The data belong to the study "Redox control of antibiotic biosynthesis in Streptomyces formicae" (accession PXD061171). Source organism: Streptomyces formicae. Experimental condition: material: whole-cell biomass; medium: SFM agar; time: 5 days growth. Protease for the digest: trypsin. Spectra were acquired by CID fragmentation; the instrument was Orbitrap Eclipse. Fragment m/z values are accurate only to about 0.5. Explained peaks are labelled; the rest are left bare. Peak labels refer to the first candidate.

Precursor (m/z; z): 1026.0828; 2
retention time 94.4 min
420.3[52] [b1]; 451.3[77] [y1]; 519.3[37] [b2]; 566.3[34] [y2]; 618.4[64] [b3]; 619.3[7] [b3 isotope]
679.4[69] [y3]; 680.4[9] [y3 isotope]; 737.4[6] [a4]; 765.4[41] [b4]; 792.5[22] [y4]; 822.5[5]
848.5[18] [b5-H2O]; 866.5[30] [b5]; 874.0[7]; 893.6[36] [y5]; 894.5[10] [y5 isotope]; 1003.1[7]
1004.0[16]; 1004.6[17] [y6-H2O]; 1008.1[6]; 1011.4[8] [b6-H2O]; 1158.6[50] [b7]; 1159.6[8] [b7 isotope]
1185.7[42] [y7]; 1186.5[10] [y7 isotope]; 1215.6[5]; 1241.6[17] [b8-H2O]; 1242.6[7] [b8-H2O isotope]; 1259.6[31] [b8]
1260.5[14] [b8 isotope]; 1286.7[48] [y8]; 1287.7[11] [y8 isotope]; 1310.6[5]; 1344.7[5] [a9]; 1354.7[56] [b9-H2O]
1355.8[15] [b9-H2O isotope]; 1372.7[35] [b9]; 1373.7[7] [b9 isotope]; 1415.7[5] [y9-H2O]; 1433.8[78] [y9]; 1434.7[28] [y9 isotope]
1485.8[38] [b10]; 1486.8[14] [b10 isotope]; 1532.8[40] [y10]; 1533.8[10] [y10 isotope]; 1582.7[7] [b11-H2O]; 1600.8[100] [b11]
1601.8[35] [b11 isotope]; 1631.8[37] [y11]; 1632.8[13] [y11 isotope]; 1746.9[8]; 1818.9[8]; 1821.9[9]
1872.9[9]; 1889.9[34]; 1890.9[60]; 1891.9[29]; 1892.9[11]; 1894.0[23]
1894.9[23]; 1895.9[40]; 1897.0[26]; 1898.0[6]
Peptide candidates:
- [TMTpro]-DVVFTYETILDK[TMTpro] (very strong)
Calculated monoisotopic mass: 2050.1484 Da | Mass error: +1.3 ppm | Species: Streptomyces formicae | Precursor neutral mass: 2050.151 Da